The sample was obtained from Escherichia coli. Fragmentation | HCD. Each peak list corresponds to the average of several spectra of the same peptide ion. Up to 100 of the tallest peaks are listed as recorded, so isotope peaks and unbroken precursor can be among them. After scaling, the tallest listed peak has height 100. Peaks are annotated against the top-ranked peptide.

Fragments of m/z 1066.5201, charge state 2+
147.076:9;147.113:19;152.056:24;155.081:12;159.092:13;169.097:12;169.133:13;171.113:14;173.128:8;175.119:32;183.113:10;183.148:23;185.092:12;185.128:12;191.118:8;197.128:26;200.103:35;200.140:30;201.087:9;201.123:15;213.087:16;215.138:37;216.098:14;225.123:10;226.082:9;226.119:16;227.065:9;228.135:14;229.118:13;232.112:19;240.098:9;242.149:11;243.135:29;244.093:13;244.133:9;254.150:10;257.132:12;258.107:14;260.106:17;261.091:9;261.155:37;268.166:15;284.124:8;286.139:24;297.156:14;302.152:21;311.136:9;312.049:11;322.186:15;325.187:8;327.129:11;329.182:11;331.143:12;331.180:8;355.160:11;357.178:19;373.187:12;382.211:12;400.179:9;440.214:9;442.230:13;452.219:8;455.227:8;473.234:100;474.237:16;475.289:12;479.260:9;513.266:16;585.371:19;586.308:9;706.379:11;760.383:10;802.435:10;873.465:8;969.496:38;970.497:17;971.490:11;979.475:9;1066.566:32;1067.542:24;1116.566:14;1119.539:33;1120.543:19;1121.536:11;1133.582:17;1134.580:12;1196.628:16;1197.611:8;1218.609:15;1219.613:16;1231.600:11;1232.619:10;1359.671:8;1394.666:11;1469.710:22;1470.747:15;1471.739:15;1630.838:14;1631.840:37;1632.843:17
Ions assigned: 147.113 y1 +K, 261.155 y2 +N, 473.234 y4 +PD, 586.308 y5 +I, 1196.628 y12, 286.139 b3 +GDI, 357.178 b4 +A, 244.133 y2-NH3, 455.227 y4-H2O, 329.182 a4, 474.237 y4 M+1
Assignment: GDIAFTMEAPLGNAASIPDNK [90%]
Intensity explained: 17%
Cleavages seen: 7 of 20
Order taken from the database: G1-I3, F5-A9, P10-S16, P18-D19